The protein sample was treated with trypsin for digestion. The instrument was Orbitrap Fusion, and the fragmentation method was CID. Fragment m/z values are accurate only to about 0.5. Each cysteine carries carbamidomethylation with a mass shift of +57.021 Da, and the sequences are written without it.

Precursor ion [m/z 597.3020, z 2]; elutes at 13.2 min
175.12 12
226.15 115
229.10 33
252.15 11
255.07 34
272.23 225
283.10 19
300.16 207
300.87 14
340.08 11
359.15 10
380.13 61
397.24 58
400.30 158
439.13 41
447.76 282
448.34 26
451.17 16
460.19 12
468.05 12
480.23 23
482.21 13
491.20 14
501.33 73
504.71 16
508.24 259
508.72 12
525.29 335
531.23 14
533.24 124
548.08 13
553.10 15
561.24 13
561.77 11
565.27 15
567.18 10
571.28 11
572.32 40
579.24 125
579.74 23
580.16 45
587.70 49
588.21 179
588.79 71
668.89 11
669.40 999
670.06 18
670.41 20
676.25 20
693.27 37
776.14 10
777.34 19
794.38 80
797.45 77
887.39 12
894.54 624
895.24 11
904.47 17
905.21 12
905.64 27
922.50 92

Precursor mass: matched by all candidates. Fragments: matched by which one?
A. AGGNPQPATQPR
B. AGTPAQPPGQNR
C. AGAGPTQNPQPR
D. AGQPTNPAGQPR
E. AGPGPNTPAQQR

Choice A (AGGNPQPATQPR). Matched b and y ions stand at 18 for A, 6 for B, 7 for C, 7 for D and 6 for E.

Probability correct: 99%
Interpreted peaks: 272.23 y2, 300.16 b4, 380.13 b5-NH3, 397.24 b5, 400.30 y3, 447.76 y8(2+), 501.33 y4, 508.24 b6-NH3, 525.29 b6, 533.24 y10(2+), 572.32 y5, 588.21 prec-H2O(2+), 669.40 y6, 693.27 b8, 794.38 b9, 797.45 y7, 894.54 y8, 922.50 b10